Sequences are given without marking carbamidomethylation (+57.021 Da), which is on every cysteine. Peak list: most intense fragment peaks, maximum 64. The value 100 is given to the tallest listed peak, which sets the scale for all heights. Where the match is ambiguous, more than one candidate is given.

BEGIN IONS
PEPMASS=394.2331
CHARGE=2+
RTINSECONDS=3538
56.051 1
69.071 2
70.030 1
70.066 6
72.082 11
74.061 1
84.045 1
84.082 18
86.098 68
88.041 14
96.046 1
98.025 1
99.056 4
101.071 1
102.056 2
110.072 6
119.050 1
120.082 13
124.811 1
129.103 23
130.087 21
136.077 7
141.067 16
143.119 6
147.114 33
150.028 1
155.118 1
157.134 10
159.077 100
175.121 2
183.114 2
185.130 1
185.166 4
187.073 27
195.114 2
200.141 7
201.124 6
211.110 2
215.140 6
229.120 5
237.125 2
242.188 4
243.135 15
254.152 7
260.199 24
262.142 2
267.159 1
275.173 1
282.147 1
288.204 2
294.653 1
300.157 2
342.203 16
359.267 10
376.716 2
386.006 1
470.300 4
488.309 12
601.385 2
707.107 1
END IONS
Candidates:
1) DALEVIK (firm)
Modifications: none; Monoisotopic mass: 786.4487 Da; Precursor mass error: +3.7 ppm; Matched intensity: 79%; Cleavages seen: 5 of 6; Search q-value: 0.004; Observed mass: 786.452 Da
Peak labels: 147.114 -> y1 +K, 260.199 -> y2 +I, 359.267 -> y3 +V, 488.309 -> y4 +E, 187.073 -> b2 +DA, 300.157 -> b3 +L, 129.103 -> y1-18, 130.087 -> y1-17, 242.188 -> y2-18, 470.300 -> y4-18, 282.147 -> b3-18, 88.041 -> a1, 159.077 -> a2, 157.134 -> internal-AL-28, 185.130 -> internal-AL, 201.124 -> internal-EV-28, 211.110 -> internal-EV-18, 215.140 -> internal-LE-28, 229.120 -> internal-EV, 243.135 -> internal-LE, 342.203 -> internal-LEV, 72.082 -> immonium V, 84.045 -> immonium E-18, 84.082 -> immonium K-17, 86.098 -> immonium L/I, 102.056 -> immonium E

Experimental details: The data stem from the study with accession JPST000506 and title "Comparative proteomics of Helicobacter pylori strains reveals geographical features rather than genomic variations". Digestion enzyme: trypsin.